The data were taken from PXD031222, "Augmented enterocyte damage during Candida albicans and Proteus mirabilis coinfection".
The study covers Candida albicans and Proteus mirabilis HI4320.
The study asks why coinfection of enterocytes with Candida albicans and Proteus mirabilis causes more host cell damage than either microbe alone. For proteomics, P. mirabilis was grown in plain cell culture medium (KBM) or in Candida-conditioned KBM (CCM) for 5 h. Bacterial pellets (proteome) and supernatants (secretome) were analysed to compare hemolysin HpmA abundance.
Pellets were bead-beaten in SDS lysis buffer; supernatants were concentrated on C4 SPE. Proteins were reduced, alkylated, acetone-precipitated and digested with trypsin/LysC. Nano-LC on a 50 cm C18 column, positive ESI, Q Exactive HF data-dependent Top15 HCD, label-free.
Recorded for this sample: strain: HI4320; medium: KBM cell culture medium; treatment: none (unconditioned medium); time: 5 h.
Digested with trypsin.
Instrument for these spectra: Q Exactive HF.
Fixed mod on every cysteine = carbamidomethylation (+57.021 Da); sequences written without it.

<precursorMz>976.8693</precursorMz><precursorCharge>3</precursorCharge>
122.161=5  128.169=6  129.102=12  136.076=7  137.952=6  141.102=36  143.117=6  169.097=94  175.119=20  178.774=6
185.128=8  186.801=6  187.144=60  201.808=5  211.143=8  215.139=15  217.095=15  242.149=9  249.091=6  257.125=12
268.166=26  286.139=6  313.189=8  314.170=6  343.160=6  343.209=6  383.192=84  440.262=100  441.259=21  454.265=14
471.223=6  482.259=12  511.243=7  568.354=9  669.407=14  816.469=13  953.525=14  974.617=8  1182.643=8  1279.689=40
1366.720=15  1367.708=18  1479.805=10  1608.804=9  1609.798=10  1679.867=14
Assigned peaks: y1 +R at 175.119; y3 +PA at 343.209; y4 +P at 440.262; y5 +K at 568.354; y6 +T at 669.407; y7 +F at 816.469; y8 +H at 953.525; y10 +TQ at 1182.643; y11 +P at 1279.689; y12 +S at 1366.720; y13 +L at 1479.805; y15 +AE at 1679.867; b2 +TL at 215.139; a2 at 187.144; int(PA-CO) at 141.102; int(PA) at 169.097; int(LA) at 185.128; int(LP) at 211.143; int(QL) at 242.149; int(GAQ) at 257.125; int(PAV) at 268.166; int(AVD) at 286.139; int(AQL) at 313.189; int(VDV) at 314.170; int(DVGA) at 343.160; int(PAVD) at 383.192; int(PAVDV) at 482.259
Possible peptides:
- TLPAVDVGAQLALAELSPTQHFTKPPAR	0.90
Formula: C132H214N36O39
Share of listed intensity explained: 79%
Bond coverage: 13 of 27
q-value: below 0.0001
Species: Proteus mirabilis